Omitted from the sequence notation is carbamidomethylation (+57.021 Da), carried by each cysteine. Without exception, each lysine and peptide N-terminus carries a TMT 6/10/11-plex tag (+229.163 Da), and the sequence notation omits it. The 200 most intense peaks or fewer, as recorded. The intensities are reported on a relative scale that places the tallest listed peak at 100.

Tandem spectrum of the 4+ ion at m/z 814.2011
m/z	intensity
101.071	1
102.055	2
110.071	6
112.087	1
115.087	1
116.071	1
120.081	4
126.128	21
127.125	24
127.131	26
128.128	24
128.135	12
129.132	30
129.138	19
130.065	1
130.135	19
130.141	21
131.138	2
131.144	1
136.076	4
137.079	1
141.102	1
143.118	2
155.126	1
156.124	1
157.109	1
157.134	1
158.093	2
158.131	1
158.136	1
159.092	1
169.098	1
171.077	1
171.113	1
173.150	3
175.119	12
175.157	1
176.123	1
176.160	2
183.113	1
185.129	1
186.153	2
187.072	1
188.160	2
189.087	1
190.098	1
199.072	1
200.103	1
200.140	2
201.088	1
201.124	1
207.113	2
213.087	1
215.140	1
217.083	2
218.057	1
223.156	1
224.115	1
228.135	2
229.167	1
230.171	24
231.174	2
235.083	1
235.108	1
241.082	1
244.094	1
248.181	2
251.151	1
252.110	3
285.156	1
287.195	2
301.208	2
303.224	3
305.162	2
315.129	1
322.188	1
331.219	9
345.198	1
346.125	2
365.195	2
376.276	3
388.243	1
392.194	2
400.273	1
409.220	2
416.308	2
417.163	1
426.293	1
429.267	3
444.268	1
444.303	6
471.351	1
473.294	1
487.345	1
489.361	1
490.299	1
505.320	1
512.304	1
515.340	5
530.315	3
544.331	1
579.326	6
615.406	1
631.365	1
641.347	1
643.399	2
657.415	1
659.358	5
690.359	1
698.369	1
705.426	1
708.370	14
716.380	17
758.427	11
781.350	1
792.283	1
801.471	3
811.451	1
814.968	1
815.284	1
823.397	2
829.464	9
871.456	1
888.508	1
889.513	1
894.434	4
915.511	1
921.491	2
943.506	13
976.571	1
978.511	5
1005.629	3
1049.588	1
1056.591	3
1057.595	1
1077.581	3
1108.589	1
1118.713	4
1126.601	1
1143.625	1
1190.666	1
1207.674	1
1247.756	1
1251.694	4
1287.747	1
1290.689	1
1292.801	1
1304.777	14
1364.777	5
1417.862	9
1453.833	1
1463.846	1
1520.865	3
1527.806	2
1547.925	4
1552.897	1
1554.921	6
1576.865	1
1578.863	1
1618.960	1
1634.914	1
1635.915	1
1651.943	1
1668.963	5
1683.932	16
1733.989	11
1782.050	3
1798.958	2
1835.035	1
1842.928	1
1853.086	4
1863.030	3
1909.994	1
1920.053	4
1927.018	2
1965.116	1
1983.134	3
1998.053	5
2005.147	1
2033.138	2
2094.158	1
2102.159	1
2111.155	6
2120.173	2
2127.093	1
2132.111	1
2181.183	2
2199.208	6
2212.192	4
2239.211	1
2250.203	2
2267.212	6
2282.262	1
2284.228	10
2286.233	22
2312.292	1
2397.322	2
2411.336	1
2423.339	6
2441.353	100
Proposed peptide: AQTEGINISEEALNHLGEIGTKTTLR - 99%
Modified residues: only the fixed ones
Calculated mass: 3252.7720 Da
Mass error: +1.0 ppm
Matched intensity: 49%
Bonds covered: 20 of 25
Measured neutral mass: 3252.775 Da
Ion assignments: 101.07 [imm. Q] | 102.06 [imm. E] | 110.07 [imm. H] | 112.09 [imm. R-NH3] | 126.13 [reporter ion] | 127.13 [reporter ion] | 127.13 [reporter ion] | 128.13 [reporter ion] | 128.14 [reporter ion] | 129.13 [reporter ion] | 129.14 [reporter ion] | 130.14 [reporter ion] | 130.14 [reporter ion] | 131.14 [reporter ion] | 131.14 [reporter ion] | 157.11 [y1-H2O] | 158.09 [y1-NH3] | 175.12 [y1] | 176.12 [y1 13C] | 230.17 [intact tag] | 231.17 [intact tag 13C] | 285.16 [int. GIN] | 301.21 [b1] | 346.13 [int. SEE] | 365.20 [int. LNH] | 417.16 [int. SEEA] | 429.27 [b2] | 473.29 [y11 3+] | 490.30 [y4] | 512.30 [b3-H2O] | 530.32 [b3] | 631.37 [a4] | 641.35 [b4-H2O] | 659.36 [b4] | 698.37 [b5-H2O] | 716.38 [b5] | 801.47 [a6] | 811.45 [b6-H2O] | 829.46 [b6] | 915.51 [a7] | 943.51 [b7] | 1005.63 [y7] | 1056.59 [b8] | 1057.60 [b8 13C] | 1118.71 [y8] | 1126.60 [b9-NH3] | 1143.63 [b9] | 1247.76 [y9] | 1287.75 [y10-NH3] | 1304.78 [y10] | 1417.86 [y11] | 1554.92 [y12] | 1651.94 [y13-NH3] | 1668.96 [y13] | 1782.05 [y14] | 1853.09 [y15] | 1965.12 [y16-NH3] | 2094.16 [y17-NH3] | 2111.16 [y17] | 2181.18 [y18-NH3]

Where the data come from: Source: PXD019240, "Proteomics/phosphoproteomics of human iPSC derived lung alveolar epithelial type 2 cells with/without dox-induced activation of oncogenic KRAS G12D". Taxon: Homo sapiens. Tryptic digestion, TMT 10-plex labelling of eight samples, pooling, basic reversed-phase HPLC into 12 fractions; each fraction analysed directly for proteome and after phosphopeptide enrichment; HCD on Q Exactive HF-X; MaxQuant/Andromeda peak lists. Sample conditions: strain: iPSC line with NKX2-1 GFP and SFTPC tdTomato reporters; material: iPSC-derived alveolar epithelial type 2 cells; genotype: doxycycline-inducible KRAS G12D in AAVS1; extract: whole proteome; tmt mix: doxycycline vs vehicle. Enzyme used for proteolysis: trypsin. MS instrument: Q Exactive HF-X. Fragment m/z values are singly charged equivalents where a charge could be assigned, and as recorded otherwise.